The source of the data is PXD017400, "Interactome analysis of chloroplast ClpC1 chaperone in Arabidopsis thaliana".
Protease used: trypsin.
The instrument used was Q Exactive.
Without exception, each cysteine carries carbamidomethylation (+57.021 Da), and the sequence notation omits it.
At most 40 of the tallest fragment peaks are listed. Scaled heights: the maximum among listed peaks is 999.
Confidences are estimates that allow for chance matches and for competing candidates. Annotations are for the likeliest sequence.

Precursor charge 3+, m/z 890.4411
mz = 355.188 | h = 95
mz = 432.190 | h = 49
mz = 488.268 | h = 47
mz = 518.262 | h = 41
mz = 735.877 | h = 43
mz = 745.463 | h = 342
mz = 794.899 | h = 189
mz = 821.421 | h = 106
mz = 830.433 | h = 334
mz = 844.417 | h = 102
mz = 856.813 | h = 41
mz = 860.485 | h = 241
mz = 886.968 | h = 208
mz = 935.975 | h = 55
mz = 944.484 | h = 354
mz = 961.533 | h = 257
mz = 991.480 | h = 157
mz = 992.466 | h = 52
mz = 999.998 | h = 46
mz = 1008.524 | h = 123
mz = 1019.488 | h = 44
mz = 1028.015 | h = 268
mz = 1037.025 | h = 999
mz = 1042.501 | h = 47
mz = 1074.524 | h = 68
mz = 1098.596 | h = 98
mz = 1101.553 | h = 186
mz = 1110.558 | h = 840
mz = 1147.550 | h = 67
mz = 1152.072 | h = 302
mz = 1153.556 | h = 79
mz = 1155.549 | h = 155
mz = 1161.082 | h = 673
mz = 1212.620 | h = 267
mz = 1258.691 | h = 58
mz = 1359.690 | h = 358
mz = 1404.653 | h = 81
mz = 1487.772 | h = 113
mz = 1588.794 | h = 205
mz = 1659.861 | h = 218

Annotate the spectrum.
745.463  y7
860.485  y8
961.533  y9
1098.596  y10
1212.620  y11
1359.690  y12
1487.772  y13
1588.794  y14
794.899  y14^2
1659.861  y15
830.433  y15^2
886.968  y16^2
944.484  y17^2
1008.524  y18^2
1037.025  y19^2
1110.558  y20^2
1161.082  y21^2
735.877  y13-NH3^2
821.421  y15-H2O^2
935.975  y17-NH3^2
999.998  y18-NH3^2
1028.015  y19-H2O^2
1101.553  y20-H2O^2
1152.072  y21-H2O^2
432.190  b5-H2O
992.466  b10-H2O

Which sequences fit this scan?
GAGYTFGQDIATQFNHTN[Deamidated]GLSLISR
P(correct): 0.98
Could also be: none

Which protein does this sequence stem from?
Serine/threonine-protein phosphatase PP2A-5 catalytic subunit (PP2A5, O04951), residues 213 to 237.

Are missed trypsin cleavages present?
None present.

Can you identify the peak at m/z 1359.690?
The peak at m/z 1359.690 comes from y12, that is, the last 12 residues (FNHTNGLSLISR), charge 1+.

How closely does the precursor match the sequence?
Referenced to the computed m/z of 890.4367, the error is +5.0 ppm.